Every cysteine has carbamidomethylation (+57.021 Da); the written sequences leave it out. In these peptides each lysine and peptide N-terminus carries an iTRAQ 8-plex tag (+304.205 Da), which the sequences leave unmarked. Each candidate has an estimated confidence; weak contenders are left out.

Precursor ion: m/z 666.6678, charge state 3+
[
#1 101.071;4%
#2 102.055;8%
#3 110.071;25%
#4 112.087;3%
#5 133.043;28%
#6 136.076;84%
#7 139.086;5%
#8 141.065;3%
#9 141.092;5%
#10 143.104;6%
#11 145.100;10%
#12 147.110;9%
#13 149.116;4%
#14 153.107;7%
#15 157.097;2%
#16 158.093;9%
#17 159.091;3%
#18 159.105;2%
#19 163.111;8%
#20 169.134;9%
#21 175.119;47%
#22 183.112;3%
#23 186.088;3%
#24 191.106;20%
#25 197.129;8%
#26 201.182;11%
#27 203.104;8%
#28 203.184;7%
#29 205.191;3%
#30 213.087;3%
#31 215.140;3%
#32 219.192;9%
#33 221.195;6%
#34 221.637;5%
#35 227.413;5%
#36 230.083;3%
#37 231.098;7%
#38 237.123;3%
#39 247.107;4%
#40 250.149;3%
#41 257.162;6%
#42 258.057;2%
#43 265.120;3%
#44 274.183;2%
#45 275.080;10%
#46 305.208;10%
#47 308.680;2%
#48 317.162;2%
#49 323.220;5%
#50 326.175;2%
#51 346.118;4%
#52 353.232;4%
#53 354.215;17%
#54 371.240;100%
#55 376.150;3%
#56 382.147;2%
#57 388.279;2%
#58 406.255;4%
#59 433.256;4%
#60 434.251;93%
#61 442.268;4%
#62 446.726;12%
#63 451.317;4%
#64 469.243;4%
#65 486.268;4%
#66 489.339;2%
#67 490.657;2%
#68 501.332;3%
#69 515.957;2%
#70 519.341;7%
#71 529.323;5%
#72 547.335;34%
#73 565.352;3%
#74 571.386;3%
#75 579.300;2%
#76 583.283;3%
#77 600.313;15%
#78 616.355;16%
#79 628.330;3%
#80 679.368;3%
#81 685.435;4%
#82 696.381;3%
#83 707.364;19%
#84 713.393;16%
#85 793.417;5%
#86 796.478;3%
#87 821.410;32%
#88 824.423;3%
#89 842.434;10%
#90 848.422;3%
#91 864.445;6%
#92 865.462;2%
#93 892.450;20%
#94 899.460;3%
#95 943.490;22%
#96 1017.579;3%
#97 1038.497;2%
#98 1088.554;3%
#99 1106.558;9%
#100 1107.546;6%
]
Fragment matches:
y1 175.119
y2 274.183
y3 371.240
y4 486.268
y5 600.313
y6 713.393
y7 842.434
y8 943.490
y9 1106.558
b1 434.251
b2 547.335
b3 707.364
b4 821.410
b5 892.450
y1-NH3 158.093
y2-NH3 257.162
y3-H2O 353.232
y3-NH3 354.215
y4-NH3 469.243
y5-NH3 583.283
y7-H2O 824.423
y9-H2O 1088.554
b2-H2O 529.323
b6-NH3 1038.497
a1 406.255
a2 519.341
a3 679.368
a4 793.417
internal PV-CO 169.134
internal NA 186.088
internal PV 197.129
internal TE-CO 203.104
internal DP 213.087
internal TE 231.098
internal YT-CO 237.123
internal YT-H2O 247.107
internal YT 265.120
internal CN 275.080
internal CNA 346.118
Imm-E 102.055
Imm-R-NH3 112.087
Imm-C(cam) 133.043
Imm-Y 136.076
Ranked matches: {"EICNAYTELNDPVR": "very strong, 99%"}
PTMs: only the fixed ones
Calculated mass: 1996.9831 Da
Intensity explained: 70%
Cleavages seen: 13 of 13
Precursor neutral mass: 1996.982 Da
Order not fixed by the main ion series: none

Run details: Species sampled: Capra hircus. Recorded for this sample: strain: Anhui white goat; material: ovary; itraq mix: prepubertal and pubertal ovaries. The enzyme used for digestion was trypsin. Mass spectrometer used: Q Exactive HF.